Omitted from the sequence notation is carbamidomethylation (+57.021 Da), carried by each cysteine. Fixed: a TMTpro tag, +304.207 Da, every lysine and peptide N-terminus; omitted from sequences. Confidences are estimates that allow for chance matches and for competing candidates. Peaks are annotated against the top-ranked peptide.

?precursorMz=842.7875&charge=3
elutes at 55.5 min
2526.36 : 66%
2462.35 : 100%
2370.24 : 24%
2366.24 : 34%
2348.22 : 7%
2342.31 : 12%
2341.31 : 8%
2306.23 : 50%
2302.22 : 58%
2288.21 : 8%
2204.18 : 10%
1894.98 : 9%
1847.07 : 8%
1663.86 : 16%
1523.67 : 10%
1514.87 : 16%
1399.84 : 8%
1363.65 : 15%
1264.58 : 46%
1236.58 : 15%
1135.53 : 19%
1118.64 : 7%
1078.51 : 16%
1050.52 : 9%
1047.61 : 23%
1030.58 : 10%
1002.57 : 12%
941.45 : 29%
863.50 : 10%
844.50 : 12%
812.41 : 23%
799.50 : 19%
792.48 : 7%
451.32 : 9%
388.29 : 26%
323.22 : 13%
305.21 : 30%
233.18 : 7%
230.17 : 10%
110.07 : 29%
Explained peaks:
  305.21 cleaved tag
  451.32 y1+
  799.50 y5-CH4SO+
  863.50 y5+
  1030.58 y7-NH3+
  1047.61 y7+
  1399.84 y10-CH4SO+
  1514.87 y11-CH4SO+
  1663.86 b13+
  2526.36 precursor+
Proposed peptide: SIGAAEDDRPYLAPPAM[Oxidation]K
Chance of being right: 0.60

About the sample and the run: Organism: Rattus norvegicus. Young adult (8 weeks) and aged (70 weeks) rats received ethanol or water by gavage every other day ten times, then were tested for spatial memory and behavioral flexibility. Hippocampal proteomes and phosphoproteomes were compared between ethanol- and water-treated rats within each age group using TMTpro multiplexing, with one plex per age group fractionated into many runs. The sample: material: hippocampus; time: aged (70 weeks old at start); tmt mix: ethanol gavage and water gavage rats; fraction: 24. Protease used: trypsin. MS used: Q Exactive HF.